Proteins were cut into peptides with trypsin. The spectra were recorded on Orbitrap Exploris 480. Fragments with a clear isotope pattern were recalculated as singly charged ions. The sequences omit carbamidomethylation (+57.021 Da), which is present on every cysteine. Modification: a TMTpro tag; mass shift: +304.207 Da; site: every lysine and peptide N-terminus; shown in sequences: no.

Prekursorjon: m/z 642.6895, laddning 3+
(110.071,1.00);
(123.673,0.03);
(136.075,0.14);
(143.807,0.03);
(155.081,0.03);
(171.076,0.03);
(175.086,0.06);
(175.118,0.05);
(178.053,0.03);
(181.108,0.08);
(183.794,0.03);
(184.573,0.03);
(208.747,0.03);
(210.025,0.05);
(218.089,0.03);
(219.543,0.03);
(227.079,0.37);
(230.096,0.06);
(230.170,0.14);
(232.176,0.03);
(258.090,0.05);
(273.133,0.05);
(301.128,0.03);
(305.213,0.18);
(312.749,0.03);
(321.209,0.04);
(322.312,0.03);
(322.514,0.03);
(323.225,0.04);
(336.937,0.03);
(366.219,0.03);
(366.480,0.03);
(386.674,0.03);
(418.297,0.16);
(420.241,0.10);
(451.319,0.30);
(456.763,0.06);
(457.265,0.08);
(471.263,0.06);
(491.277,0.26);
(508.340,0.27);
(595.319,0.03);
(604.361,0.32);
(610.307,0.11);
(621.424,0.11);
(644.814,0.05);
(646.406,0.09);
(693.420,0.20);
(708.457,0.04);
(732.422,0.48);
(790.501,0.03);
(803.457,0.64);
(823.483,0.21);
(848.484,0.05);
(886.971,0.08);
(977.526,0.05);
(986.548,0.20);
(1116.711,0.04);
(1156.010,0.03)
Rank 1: DALQAHYDSLGK
Confidence: very high
Lower-ranked matches: -
Calculated monoisotopic mass: 1925.0504 Da
Neutral mass: 1925.047 Da
Order taken from the database: none
Ion assignments:
- 110.071: H immonium
- 136.075: Y immonium
- 273.133: internal HY-CO
- 301.128: internal HY
- 305.213: cleaved tag
- 420.241: b1
- 451.319: y1
- 491.277: b2
- 508.340: y2
- 604.361: b3
- 621.424: y3
- 644.814: b9-NH3^2
- 708.457: y4
- 732.422: b4
- 803.457: b5
- 823.483: y5
- 986.548: y6